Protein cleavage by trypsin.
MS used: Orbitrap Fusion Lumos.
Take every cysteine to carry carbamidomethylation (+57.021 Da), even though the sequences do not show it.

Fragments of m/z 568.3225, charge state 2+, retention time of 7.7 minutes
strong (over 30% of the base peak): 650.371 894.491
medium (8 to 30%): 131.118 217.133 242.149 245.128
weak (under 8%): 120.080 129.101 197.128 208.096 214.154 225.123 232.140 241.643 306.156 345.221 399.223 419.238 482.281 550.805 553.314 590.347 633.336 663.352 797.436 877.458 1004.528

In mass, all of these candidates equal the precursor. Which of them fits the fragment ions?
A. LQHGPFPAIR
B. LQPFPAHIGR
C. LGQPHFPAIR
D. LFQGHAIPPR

LQPFPAHIGR, labeled B.

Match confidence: 99%
Interpreted peaks:
| m/z | ion |
|---|---|
| 894.49 | y8+ |
| 650.37 | y6+ |
| 217.13 | internal PF-CO |
| 242.15 | b2+ |
| 245.13 | internal PF |
| 225.12 | b2-NH3+ |
| 797.44 | y7+ |
| 877.46 | y8-NH3+ |
| 399.22 | y7++ |
| 482.28 | y4+ |
| 553.31 | y5+ |
| 120.08 | immonium F |
| 232.14 | y2+ |
| 345.22 | y3+ |
| 419.24 | internal PAHI |
| 306.16 | internal PAH |
| 214.15 | a2+ |